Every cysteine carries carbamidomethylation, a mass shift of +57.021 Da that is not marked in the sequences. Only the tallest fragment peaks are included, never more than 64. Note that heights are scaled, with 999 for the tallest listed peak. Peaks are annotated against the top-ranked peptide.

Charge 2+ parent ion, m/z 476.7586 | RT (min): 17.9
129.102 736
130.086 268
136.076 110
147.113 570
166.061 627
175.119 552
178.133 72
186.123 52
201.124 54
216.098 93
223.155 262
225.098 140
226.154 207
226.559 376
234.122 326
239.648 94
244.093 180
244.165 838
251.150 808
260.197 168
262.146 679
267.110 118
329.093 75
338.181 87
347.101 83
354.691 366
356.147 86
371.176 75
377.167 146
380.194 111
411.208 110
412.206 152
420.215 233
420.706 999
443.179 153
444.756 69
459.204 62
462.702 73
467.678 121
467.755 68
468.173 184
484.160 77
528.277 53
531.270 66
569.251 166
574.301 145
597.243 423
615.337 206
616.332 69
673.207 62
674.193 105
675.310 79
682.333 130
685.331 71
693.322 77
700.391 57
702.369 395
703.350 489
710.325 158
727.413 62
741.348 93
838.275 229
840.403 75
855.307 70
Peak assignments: 147.113: y1 +K; 260.197: y2 +I; 615.337: y5 +PEE; 702.369: y6 +S; 420.215: y7^2+ +H; 251.150: b2 +IH; 338.181: b3 +S; 693.322: b6 +PEE; 129.102: y1-18; 130.086: y1-17; 685.331: y6-17; 411.208: y7-18^2+; 675.310: b6-18; 223.155: a2; 467.755: parent-18^2+; 356.147: internal PEE; 443.179: internal SPEE
Best match: IHSPEEIK 0.98
Theoretical neutral mass: 951.5025 Da
Matched intensity: 31%
From protein: Membrane protein insertase YidC (yidC, A0ABX5QRQ3)

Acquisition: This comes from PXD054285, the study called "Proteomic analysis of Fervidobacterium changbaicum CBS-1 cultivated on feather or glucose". The sample was prepared from Fervidobacterium changbaicum. Recorded for this sample: strain: CBS-1; genome: CP026721. Digestion of the proteins employed trypsin. Data acquired on Orbitrap Exploris 480.